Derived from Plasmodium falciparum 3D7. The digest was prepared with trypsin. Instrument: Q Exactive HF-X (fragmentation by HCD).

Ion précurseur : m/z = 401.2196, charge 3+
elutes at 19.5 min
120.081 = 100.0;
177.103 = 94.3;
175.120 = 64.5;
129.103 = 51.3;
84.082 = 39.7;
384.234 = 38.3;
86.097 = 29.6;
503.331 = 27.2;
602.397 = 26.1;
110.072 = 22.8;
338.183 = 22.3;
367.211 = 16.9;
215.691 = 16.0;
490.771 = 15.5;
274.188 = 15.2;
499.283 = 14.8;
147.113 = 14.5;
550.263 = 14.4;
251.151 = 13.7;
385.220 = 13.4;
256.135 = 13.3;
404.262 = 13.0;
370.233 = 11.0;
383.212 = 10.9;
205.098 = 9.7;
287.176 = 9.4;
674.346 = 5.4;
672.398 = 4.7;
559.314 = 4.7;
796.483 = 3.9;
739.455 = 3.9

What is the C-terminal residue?
Arginine, written R.

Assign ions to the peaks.
175.120  y1
404.262  y3
503.331  y4
602.397  y5
739.455  y6
370.233  y6(2+)
796.483  y7
499.283  y9(2+)
205.098  b2
490.771  y9-17(2+)
177.103  a2
84.082  imm(K-17)
110.072  imm(H)
120.081  imm(F)

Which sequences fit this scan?
GFNSGHVVTKR
ID confidence: 99%

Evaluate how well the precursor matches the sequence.
The m/z calculates to 401.2194, so the error is +0.5 ppm.

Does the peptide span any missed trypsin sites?
Yes: after K10 (1 in all).

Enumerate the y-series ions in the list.
y1, y3, y4, y5, y6, y7 and y9.